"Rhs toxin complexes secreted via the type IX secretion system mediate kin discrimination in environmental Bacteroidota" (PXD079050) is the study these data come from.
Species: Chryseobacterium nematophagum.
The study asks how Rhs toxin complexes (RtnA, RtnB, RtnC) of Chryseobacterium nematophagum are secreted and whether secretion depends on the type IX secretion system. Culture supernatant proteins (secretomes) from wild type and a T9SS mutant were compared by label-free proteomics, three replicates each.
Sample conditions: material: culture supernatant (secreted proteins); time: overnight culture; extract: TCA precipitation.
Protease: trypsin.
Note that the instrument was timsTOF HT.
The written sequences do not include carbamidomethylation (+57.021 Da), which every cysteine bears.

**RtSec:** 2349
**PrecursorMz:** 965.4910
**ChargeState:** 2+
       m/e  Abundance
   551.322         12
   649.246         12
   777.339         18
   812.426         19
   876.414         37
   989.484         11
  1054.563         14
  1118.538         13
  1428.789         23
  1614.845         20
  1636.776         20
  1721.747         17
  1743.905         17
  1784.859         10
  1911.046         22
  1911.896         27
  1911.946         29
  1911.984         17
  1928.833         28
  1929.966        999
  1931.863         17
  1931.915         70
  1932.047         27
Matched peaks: 551.322 -> y4, 812.426 -> y6 +FN, 1054.563 -> y8 +IE, 1428.789 -> y11 +FKV, 1614.845 -> y13 +AD, 1743.905 -> y14 +E, 649.246 -> b6, 777.339 -> b7 +K, 876.414 -> b8 +V, 989.484 -> b9 +I, 1118.538 -> b10 +E, 1636.776 -> b14, 1929.966 -> parent
First choice: GEEADFKVIEFNKEFK
Estimated probability: 90%
Close rivals: nothing close
Modified residues: none; Neutral mass: 1928.967 Da; Residues the ladder does not order: G1-E2, A4-D5, F11-N12, K13-E14, F15-K16